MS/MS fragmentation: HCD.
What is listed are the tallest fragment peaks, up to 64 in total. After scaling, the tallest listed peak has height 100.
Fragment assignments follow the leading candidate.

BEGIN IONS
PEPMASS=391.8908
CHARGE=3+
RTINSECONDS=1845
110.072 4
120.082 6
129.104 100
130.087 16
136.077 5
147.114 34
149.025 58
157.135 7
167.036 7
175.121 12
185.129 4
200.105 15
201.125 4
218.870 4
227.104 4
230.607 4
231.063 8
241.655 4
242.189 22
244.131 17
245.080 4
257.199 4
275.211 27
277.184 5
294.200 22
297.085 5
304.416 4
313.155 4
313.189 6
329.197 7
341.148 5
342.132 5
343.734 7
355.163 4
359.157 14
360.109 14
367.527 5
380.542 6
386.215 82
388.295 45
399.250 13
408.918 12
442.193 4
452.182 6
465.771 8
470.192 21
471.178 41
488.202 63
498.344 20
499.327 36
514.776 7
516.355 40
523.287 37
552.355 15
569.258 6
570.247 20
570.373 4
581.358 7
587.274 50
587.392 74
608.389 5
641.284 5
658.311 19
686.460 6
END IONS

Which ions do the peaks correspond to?
- 147.11: y1
- 275.21: y2
- 388.30: y3
- 516.36: y4
- 587.39: y5
- 294.20: y5++
- 686.46: y6
- 343.73: y6++
- 465.77: y8++
- 523.29: y9++
- 244.13: b2
- 359.16: b3
- 488.20: b4
- 587.27: b5
- 658.31: b6
- 129.10: y1-H2O
- 130.09: y1-NH3
- 257.20: y2-H2O
- 498.34: y4-H2O
- 499.33: y4-NH3
- 399.25: y7-H2O++
- 514.78: y9-NH3++
- 227.10: b2-NH3
- 341.15: b3-H2O
- 342.13: b3-NH3
- 470.19: b4-H2O
- 471.18: b4-NH3
- 569.26: b5-H2O
- 570.25: b5-NH3
- 641.28: b6-NH3
- 386.22: p-NH3+++
- 200.11: int AQ
- 231.06: int DD
- 242.19: int LK
- 245.08: int DE
- 313.19: int AQL
- 360.11: int DDE

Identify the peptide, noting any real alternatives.
  KDDEVAQLKK (prob. 99%)

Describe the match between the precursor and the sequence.
The computed m/z is 391.8873; the error is therefore +8.9 ppm.

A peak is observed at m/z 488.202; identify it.
m/z 488.202 = b4; the first 4 residues (KDDE), charge 1+.